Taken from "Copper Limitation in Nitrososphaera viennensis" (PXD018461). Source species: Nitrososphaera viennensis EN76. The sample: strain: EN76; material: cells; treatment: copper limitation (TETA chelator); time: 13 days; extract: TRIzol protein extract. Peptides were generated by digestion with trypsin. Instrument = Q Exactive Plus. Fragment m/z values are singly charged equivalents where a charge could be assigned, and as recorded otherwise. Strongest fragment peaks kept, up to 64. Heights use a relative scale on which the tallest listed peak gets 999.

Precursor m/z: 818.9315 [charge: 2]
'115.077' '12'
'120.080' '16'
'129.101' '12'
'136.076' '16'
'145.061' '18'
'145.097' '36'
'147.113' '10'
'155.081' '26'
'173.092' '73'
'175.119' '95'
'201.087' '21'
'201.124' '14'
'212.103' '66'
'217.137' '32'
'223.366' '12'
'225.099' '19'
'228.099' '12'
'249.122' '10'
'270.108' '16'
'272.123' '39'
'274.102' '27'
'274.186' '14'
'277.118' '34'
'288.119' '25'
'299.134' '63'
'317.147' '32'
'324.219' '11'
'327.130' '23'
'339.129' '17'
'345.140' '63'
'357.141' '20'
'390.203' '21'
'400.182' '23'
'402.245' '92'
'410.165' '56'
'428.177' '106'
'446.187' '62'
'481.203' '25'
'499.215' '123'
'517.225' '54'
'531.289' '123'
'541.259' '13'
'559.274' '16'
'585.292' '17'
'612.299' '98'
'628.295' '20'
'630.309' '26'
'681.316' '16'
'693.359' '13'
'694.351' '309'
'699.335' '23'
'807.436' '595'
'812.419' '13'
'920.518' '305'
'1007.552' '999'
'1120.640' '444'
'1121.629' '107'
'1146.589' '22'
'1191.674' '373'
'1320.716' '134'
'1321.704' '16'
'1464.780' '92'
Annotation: 175.119 = y(1) +R, 274.186 = y(2) +V, 402.245 = y(3) +Q, 531.289 = y(4) +E, 694.351 = y(5) +Y, 807.436 = y(6) +I, 920.518 = y(7) +I, 1007.552 = y(8) +S, 1120.640 = y(9) +L, 1191.674 = y(10) +A, 1320.716 = y(11) +E, 1464.780 = y(13) +GS, 173.092 = b(2) +AT, 317.147 = b(4) +GS, 446.187 = b(5) +E, 517.225 = b(6) +A, 630.309 = b(7) +L, 155.081 = b(2)-18, 212.103 = b(3)-18, 299.134 = b(4)-18, 428.177 = b(5)-18, 499.215 = b(6)-18, 612.299 = b(7)-18, 699.335 = b(8)-18, 812.419 = b(9)-18, 145.097 = a(2), 145.061 = internal-GS, 201.087 = internal-EA, 201.124 = internal-LS, 270.108 = internal-SEA-18, 274.102 = internal-GSE, 288.119 = internal-SEA, 345.140 = internal-GSEA, 136.076 = imm(Y)
Top candidate: ATGSEALSIIYEQVR
Chance of being right: 99%
Bonds covered: 12 of 14
From protein: UPF0201 protein NVIE_025110 (NVIE_025110, A0A060HNQ6)
Organism: Nitrososphaera viennensis